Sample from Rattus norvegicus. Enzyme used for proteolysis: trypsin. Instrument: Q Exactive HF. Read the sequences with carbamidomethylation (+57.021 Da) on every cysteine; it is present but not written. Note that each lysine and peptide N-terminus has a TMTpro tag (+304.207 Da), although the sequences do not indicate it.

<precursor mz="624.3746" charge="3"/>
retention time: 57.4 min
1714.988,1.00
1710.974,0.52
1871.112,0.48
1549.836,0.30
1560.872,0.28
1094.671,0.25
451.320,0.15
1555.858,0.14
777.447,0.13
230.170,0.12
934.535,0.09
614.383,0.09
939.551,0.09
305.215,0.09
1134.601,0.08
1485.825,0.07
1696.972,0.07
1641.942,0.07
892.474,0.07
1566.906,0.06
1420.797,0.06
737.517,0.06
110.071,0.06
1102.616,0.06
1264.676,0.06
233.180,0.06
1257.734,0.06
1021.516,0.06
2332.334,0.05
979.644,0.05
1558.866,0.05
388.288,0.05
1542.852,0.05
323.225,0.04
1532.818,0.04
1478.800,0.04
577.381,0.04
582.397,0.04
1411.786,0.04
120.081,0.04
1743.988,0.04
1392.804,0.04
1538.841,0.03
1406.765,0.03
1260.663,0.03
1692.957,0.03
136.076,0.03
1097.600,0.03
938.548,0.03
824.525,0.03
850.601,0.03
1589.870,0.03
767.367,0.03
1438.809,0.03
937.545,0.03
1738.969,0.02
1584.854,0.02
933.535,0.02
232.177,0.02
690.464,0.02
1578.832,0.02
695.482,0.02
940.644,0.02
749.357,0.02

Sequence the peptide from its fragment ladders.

Precursor m/z 624.3746, charge 3+, neutral mass 1870.102 Da.

y series read C-terminus first; origin at water plus a proton (19.018):
y1 451.320: +432.302 = K(+304.21)
y2 614.383: +163.063 = Y
y3 777.447: +163.064 = Y
y4 892.474: +115.027 = D
y5 1021.516: +129.042 = E
y6 1134.601: +113.085 = L/I
Going from the last y ion to the whole peptide (MH+): 736.51 = K(+304.21) with the terminal +304.21

Stepping through the b ions from the N-terminus, beginning from a proton (1.007):
b1 737.517: +736.510 = K(+304.21) with the terminal +304.21
b2 850.601: +113.084 = L/I
b3 979.644: +129.043 = E
b4 1094.671: +115.027 = D
b5 1257.734: +163.063 = Y
b6 1420.797: +163.063 = Y
Last b -> MH+ - H2O (whole peptide): 432.30 = K(+304.21)

The spectrum is assigned to KLEDYYK, calculated mass 1870.102 Da. The steps do not tell L from I, so the letters chosen there are not shown by the ladders.

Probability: 99%
Fragment assignments:
451.320 y1+
614.383 y2+
777.447 y3+
892.474 y4+
1021.516 y5+
1134.601 y6+
737.517 b1+
850.601 b2+
979.644 b3+
1094.671 b4+
1257.734 b5+
1420.797 b6+
1392.804 a6+
1871.112 p+
136.076 imm(Y)
305.215 intact tag